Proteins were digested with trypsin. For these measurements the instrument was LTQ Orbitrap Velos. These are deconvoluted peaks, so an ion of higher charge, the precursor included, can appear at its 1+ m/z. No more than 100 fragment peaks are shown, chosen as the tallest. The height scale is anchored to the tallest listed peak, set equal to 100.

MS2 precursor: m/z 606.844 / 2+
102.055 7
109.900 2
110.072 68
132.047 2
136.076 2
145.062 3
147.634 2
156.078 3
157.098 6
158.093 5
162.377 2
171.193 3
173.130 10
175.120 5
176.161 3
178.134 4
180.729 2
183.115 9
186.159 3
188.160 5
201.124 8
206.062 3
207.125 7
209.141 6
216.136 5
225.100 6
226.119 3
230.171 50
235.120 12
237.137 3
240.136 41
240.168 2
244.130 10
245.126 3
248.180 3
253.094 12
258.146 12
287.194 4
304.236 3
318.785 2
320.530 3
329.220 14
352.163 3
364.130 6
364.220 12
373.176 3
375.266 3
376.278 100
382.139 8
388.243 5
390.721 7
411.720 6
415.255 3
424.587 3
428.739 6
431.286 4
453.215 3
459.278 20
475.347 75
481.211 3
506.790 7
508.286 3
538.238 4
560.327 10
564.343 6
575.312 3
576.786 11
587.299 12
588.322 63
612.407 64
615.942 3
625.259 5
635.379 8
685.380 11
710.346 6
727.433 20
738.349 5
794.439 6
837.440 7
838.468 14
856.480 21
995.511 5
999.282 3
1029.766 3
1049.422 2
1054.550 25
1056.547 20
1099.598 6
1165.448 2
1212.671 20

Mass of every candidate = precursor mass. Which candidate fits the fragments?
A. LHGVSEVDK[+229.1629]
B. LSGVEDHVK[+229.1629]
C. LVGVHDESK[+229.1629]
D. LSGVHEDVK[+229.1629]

B

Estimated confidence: 0.99
Peaks accounted for: {"y(1)": 376.28, "y(2)": 475.35, "y(3)": 612.41, "y(4)": 727.43, "y(4)^2+": 364.22, "y(5)": 856.48, "y(5)^2+": 428.74, "y(7)^2+": 506.79, "y(8)": 1099.60, "b(2)": 201.12, "b(3)": 258.15, "b(7)": 738.35, "y(5)-H2O": 838.47, "b(2)-H2O": 183.12, "b(3)-H2O": 240.14, "a(2)": 173.13, "a(7)": 710.35, "int SG": 145.06, "int GV": 157.10, "int HV-CO": 209.14, "int DH-CO": 225.10, "int SGV-H2O": 226.12, "int HV": 237.14, "int SGV": 244.13, "int DH": 253.09, "int DHV": 352.16, "int EDH-H2O": 364.13, "int SGVE": 373.18, "int EDH": 382.14, "imm. E": 102.06, "imm. H": 110.07, "tag ion": 230.17}